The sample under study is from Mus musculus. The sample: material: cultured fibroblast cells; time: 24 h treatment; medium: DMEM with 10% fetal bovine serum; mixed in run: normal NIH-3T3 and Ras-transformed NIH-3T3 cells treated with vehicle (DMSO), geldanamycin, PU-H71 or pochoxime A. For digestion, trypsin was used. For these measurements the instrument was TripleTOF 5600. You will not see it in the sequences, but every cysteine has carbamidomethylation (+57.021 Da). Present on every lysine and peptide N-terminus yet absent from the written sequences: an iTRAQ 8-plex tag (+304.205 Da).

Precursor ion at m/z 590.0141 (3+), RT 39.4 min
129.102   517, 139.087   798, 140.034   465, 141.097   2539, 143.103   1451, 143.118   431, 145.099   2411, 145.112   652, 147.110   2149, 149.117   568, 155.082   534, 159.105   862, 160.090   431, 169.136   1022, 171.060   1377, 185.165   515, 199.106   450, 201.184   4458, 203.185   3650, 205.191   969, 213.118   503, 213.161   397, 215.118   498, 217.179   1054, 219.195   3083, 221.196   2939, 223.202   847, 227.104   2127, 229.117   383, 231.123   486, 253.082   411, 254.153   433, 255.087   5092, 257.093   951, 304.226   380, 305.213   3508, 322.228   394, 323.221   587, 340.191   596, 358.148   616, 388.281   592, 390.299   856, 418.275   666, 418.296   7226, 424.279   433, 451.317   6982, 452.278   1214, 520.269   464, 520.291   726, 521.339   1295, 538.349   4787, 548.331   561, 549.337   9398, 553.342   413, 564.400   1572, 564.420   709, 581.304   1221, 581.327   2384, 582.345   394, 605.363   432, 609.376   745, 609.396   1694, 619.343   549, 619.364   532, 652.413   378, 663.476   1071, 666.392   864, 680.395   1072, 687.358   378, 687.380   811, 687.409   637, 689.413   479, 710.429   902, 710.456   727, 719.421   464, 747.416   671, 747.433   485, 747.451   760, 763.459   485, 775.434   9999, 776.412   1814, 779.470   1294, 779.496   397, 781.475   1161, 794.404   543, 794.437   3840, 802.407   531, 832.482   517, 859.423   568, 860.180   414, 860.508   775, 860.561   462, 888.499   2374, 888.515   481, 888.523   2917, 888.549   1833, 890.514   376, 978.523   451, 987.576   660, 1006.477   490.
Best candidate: LMPEIVATASK (prob. 90%)
Mods: only the fixed ones | Calculated mass: 1767.0426 Da | Intensity explained: 36% | Bonds covered: 9 of 10 | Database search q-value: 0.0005 | Source protein: Stalled ribosome sensor GCN1 (Gcn1, E9PVA8) | Position in protein: 1735-1745 | Species: Mus musculus | Residues the ladder does not order: P3-E4
Peak annotations: 305.213 -> intact tag, 390.299 -> a1, 418.296 -> b1, 451.317 -> y1, 521.339 -> a2, 538.349 -> y2, 549.337 -> b2, 609.396 -> y3, 710.429 -> y4, 747.433 -> a4, 763.459 -> y5-H2O, 775.434 -> b4, 781.475 -> y5, 888.515 -> b5, 987.576 -> b6